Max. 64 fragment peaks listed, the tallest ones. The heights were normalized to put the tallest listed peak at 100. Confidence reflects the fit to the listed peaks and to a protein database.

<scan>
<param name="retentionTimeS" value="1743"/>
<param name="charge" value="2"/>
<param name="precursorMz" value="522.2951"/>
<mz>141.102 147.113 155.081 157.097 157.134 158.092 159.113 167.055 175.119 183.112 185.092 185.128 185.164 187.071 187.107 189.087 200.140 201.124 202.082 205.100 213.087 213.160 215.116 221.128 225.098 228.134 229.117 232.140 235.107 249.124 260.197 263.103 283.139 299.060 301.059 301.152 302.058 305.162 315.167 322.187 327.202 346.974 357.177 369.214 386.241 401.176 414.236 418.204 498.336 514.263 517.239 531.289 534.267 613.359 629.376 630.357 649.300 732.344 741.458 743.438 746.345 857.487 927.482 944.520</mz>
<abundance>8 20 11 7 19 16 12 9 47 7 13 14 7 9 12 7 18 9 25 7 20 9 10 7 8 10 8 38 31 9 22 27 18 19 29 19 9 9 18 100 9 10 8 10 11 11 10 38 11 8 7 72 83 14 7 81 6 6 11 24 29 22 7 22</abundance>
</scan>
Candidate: VSNLVLGEGR (confident, 99%)
Molecular formula: C44H78N14O15
Calculated mass: 1042.5771 Da
Intensity explained: 42%
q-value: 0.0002
Source protein: Acyl-CoA dehydrogenase family member 11 (MMYC01_203646, A0A175W5A0)
Protein positions: 250-259
Organism: Madurella mycetomatis
Precursor neutral mass: 1042.576 Da
Specificity: one end was not made by the enzyme
Identified fragments: 175.119 -> y1, 232.140 -> y2, 418.204 -> y4, 531.289 -> y5, 630.357 -> y6, 743.438 -> y7, 857.487 -> y8, 944.520 -> y9, 187.107 -> b2, 301.152 -> b3, 414.236 -> b4, 158.092 -> y1-NH3, 215.116 -> y2-NH3, 401.176 -> y4-NH3, 514.263 -> y5-NH3, 927.482 -> y9-NH3, 283.139 -> b3-H2O, 159.113 -> a2, 386.241 -> a4, 315.167 -> int SNL, 327.202 -> int NLV, 357.177 -> int LGEG

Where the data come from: Species sampled: Madurella mycetomatis. Recorded for this sample: strain: MM55; material: mycelia; treatment: iron limitation; time: 7 days; medium: iron-deplete yeast nitrogen base with glucose and glutamine, pH 6.5; extract: SDS lysate, FASP tryptic digest. The proteins were cleaved with trypsin. Tandem mass spectra were obtained on Q Exactive by means of HCD fragmentation.